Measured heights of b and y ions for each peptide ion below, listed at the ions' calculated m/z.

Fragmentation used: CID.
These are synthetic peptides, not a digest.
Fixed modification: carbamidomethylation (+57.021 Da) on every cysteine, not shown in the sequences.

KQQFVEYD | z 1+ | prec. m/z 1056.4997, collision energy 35
```text
297.108:3 (y2)
385.219:41 (b3)
426.151:6 (y3)
525.219:12 (y4)
532.288:88 (b4)
631.356:432 (b5)
672.288:20 (y5)
760.399:528 (b6)
800.346:82 (y6)
923.462:1000 (b7)
928.405:92 (y7)
```

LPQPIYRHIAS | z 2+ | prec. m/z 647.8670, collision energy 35
```text
211.144:18 (b2)
290.171:9 (y3)
292.169:1 (y5++)
339.203:71 (b3)
373.701:7 (y6++)
427.230:34 (y4)
430.243:12 (y7++)
436.255:19 (b4)
478.769:41 (y8++)
503.285:167 (b8++)
542.799:107 (y9++)
549.340:26 (b5)
559.827:532 (b9++)
583.331:83 (y5)
591.325:517 (y10++)
595.346:344 (b10++)
712.403:27 (b6)
746.394:101 (y6)
859.478:44 (y7)
868.504:36 (b7)
956.531:1000 (y8)
1005.563:55 (b8)
1084.590:95 (y9)
1118.647:4 (b9)
1181.643:5 (y10)
```

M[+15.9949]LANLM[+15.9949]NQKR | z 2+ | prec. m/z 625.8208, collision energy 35
```text
175.119:15 (y1)
261.127:580 (b2)
303.214:125 (y2)
332.164:415 (b3)
403.221:16 (y6++)
431.272:274 (y3)
446.207:169 (b4)
460.243:168 (y7++)
495.761:754 (y8++)
538.765:892 (b9++)
545.315:466 (y4)
552.303:661 (y9++)
559.291:400 (b5)
692.351:562 (y5)
706.326:85 (b6)
805.435:541 (y6)
820.369:25 (b7)
919.478:1000 (y7)
948.428:106 (b8)
990.515:635 (y8)
1076.523:302 (b9)
1103.599:69 (y9)
```

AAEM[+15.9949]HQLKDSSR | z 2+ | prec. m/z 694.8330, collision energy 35
```text
262.151:134 (y2)
272.124:82 (b3)
349.183:1000 (y3)
399.184:41 (b7++)
464.210:976 (y4)
485.757:319 (y8++)
556.218:415 (b5)
559.275:795 (y9++)
564.261:181 (b10++)
592.305:642 (y5)
607.777:36 (b11++)
623.796:469 (y10++)
659.314:245 (y11++)
684.277:220 (b6)
705.389:361 (y6)
797.361:344 (b7)
833.448:835 (y7)
925.456:221 (b8)
970.506:503 (y8)
1040.483:770 (b9)
1117.542:117 (y9)
1214.547:194 (b11)
1246.584:55 (y10)
```

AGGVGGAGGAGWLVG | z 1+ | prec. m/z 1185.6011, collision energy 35
```text
399.199:2 (b6)
470.236:5 (b7)
474.271:1 (y4)
527.257:8 (b8)
531.293:1 (y5)
584.279:26 (b9)
602.330:3 (y6)
655.316:46 (b10)
659.351:15 (y7)
712.337:36 (b11)
716.373:53 (y8)
787.410:14 (y9)
844.431:31 (y10)
898.417:179 (b12)
901.453:111 (y11)
1000.521:16 (y12)
1011.501:458 (b13)
1057.542:78 (y13)
1110.569:1000 (b14)
1114.564:8 (y14)
```

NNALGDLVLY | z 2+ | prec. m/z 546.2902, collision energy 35
```text
182.081:382 (y1)
229.093:46 (b2)
295.165:526 (y2)
300.130:96 (b3)
394.234:79 (y3)
413.214:139 (b4)
470.236:37 (b5)
507.318:383 (y4)
585.263:364 (b6)
622.345:35 (y5)
679.366:135 (y6)
698.347:110 (b7)
792.450:68 (y7)
797.415:612 (b8)
863.487:18 (y8)
910.499:1000 (b9)
977.530:10 (y9)
```

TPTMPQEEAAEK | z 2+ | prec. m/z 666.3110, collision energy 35
```text
199.108:27 (b2)
276.155:8 (y2)
300.155:42 (b3)
347.193:16 (y3)
418.230:32 (y4)
431.196:105 (b4)
451.217:293 (y8++)
516.737:23 (y9++)
528.249:9 (b5)
547.272:22 (y5)
567.261:33 (y10++)
615.787:213 (y11++)
676.315:23 (y6)
785.350:9 (b7)
804.373:24 (y7)
901.426:1000 (y8)
914.392:20 (b8)
985.430:12 (b9)
1032.467:122 (y9)
1056.467:13 (b10)
1133.514:107 (y10)
1185.509:27 (b11)
1230.567:2 (y11)
```